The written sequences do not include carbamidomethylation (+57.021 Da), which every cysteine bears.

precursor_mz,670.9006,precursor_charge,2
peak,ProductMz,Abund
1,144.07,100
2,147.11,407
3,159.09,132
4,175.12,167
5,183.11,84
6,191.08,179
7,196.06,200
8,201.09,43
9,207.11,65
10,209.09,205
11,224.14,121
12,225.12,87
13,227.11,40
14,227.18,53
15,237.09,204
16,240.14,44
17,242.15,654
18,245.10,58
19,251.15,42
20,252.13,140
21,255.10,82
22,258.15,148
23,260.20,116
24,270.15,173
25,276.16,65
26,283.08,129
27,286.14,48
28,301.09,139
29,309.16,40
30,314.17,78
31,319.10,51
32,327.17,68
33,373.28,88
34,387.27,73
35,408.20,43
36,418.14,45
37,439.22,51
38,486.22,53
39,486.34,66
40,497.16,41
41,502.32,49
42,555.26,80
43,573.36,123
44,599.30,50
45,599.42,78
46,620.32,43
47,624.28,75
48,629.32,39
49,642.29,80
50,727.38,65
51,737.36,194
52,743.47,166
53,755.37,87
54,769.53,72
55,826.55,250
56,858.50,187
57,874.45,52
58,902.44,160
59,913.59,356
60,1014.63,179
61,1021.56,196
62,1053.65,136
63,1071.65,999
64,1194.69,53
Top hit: (ac)-NIGTSGVALVIVR [0.60] / none of these [0.40]
Fragment matches:
175.12  y(1)
242.15  a(2)
252.13  b(2)-H2O
270.15  b(2)
309.16  b(3)-H2O
327.17  b(3)
387.27  y(3)
486.34  y(4)
769.53  y(7)
826.55  y(8)
913.59  y(9)
1014.63  y(10)
1053.65  y(11)-H2O
1071.65  y(11)

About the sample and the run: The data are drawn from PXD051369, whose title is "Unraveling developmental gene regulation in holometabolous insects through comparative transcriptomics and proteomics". Sample: Bombyx mori. Sample conditions: material: whole animal; time: pupa, day 3 post-pupation; stage: pupa. Peptides were produced with trypsin as the protease. Acquisition details: instrument Orbitrap Exploris 480, fragmentation HCD.